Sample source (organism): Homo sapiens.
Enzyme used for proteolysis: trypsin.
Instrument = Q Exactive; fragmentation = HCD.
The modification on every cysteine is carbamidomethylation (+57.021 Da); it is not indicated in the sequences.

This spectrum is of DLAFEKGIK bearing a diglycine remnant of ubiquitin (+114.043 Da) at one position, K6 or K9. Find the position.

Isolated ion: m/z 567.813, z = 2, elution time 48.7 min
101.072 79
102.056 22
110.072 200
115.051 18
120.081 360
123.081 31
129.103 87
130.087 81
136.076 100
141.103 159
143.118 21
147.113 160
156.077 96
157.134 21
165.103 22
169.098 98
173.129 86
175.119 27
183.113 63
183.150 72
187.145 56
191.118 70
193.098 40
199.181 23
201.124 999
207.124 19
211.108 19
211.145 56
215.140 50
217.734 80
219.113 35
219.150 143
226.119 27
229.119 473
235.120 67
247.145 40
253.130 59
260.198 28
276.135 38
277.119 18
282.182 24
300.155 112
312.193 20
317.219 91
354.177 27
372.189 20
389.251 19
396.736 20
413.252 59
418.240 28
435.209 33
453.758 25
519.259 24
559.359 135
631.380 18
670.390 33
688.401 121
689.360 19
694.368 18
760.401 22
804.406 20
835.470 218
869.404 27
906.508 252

Modification at K6 explains y1 at 147.113, y2 at 260.198 and y3 at 317.219; modification at K9 does not. K6 carries the modification: DLAFEK(gg)GIK.

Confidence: very strong, 99%
Matched peaks: E immonium = 102.056, F immonium = 120.081, y1-H2O = 129.103, y1-NH3 = 130.087, y1 = 147.113, internal-AF-CO = 191.118, a2 = 201.124, b2-H2O = 211.108, internal-AF = 219.113, b2 = 229.119, y2 = 260.198, internal-FE = 277.119, b3 = 300.155, y3 = 317.219, internal-EK(gg)-H2O = 354.177, internal-EK(gg) = 372.189, internal-K(gg)GI = 413.252, y6^2 = 418.240, y7^2 = 453.758, internal-FEK(gg) = 519.259, y4 = 559.359, y5-H2O = 670.390, y5 = 688.401, y6 = 835.470, y7 = 906.508